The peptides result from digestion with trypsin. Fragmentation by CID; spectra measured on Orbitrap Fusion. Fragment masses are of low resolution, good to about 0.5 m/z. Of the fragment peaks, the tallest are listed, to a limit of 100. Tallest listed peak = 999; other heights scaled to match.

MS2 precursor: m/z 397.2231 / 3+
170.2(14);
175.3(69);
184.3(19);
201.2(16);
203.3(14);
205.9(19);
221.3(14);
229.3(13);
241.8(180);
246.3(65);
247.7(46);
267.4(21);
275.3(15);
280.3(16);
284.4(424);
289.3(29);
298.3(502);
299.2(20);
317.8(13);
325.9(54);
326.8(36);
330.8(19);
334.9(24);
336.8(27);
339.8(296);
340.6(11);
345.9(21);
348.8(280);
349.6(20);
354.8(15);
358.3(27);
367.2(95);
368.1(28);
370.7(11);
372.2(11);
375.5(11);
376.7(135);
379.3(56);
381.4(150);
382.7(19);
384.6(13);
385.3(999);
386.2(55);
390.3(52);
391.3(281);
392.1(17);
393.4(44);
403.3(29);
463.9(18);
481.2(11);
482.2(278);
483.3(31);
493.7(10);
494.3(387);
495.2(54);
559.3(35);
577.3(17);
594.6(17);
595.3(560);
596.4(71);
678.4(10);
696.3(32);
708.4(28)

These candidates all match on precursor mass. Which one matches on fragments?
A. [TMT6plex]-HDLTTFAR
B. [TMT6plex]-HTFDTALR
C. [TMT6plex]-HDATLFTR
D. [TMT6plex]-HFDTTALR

The answer is A, [TMT6plex]-HDLTTFAR. b and y ion matches: 15 for A, 3 for B, 8 for C and 3 for D.

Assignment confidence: near certain
Ion assignments: y1 = 175.3, y2 = 246.3, y3 = 393.4, y4 = 494.3, y4 2+ = 247.7, y6 = 708.4, b1 = 367.2, b2 = 482.2, b2 2+ = 241.8, b4 2+ = 348.8, b4-H2O 2+ = 339.8, y5 2+ or b3 2+ = 298.3, y5 or b3 = 595.3, precursor-H2O 3+ = 391.3, b1 isotope = 368.1, b2 isotope = 483.3, y4 isotope = 495.2